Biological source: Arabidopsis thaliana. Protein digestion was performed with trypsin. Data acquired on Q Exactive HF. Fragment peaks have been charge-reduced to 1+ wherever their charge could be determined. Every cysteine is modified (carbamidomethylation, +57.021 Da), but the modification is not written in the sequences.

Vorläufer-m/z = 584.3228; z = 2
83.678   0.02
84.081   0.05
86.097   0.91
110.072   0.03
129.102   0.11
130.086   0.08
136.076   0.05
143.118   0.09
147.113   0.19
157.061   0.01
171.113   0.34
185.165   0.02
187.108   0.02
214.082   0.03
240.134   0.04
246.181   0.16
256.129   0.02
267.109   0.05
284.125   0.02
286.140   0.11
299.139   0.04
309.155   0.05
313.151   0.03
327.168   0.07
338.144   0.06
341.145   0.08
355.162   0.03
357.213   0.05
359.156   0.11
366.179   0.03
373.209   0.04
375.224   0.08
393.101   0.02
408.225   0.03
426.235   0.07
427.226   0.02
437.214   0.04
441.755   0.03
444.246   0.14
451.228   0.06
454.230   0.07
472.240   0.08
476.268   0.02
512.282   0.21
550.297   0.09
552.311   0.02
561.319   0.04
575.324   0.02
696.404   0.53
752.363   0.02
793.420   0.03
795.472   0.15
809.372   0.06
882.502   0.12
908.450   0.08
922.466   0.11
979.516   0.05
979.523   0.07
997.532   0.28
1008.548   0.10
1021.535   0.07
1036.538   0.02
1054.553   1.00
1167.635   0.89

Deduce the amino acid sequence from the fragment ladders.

The precursor sits at m/z 584.3228 with charge 2+, so the neutral mass is 1166.631 Da.

Start at 19.018 (water plus a proton) and follow the y series from the C-terminus:
y1 147.113: +128.095 = K
y2 246.181: +99.068 = V
y3 375.224: +129.043 = E
y4 512.282: +137.058 = H
y6 696.404: +184.122 = possibly A + L/I
y7 795.472: +99.068 = V
y8 882.502: +87.030 = S
y9 997.532: +115.030 = a mass that would fit D
y10 1054.553: +57.021 = G
From the end of the y ladder to the whole peptide (MH+): 113.09 = L/I

b series read N-terminus first; origin at a proton (1.007):
b2 171.113: +170.106 = possibly A + V, or G + L/I
b3 286.140: +115.027 = a mass that would fit D
b5 472.240: +186.100 = possibly S + V
b? 793.420: +321.180 = a gap, left open
b? 922.466: +129.046 = E
b? 1021.535: +99.069 = V
MH+ less water exceeds the last b ion by 128.09, corresponding to K

So far the sequence reads LG[gap 115.027]SV[gap 184.122]HEVK, with masses in place of the unread parts. Read L as L or I.

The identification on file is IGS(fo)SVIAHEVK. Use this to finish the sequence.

S(fo) weighs 115.027, for the gap of 115.027.
IA weighs 184.121, for the gap of 184.122.
Whole peptide: calculated 1166.630 Da, measured 1166.631.

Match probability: 90%
Fragment annotation:
m/z 147.113: y1
m/z 246.181: y2
m/z 375.224: y3
m/z 512.282: y4
m/z 696.404: y6
m/z 795.472: y7
m/z 882.502: y8
m/z 441.755: y8^2
m/z 997.532: y9
m/z 1054.553: y10
m/z 171.113: b2
m/z 286.140: b3
m/z 472.240: b5
m/z 793.420: b8
m/z 922.466: b9
m/z 1021.535: b10
m/z 129.102: y1-H2O
m/z 130.086: y1-NH3
m/z 357.213: y3-H2O
m/z 979.523: y9-H2O
m/z 1036.538: y10-H2O
m/z 355.162: b4-H2O
m/z 454.230: b5-H2O
m/z 143.118: a2
m/z 444.246: a5
m/z 1167.635: prec
m/z 187.108: internal-SV
m/z 267.109: internal-HE
m/z 338.144: internal-AHE
m/z 359.156: internal-GS(fo)SV
m/z 366.179: internal-HEV
m/z 437.214: internal-AHEV
m/z 451.228: internal-IAHE
m/z 84.081: Imm-K-NH3
m/z 86.097: Imm-L/I
m/z 110.072: Imm-H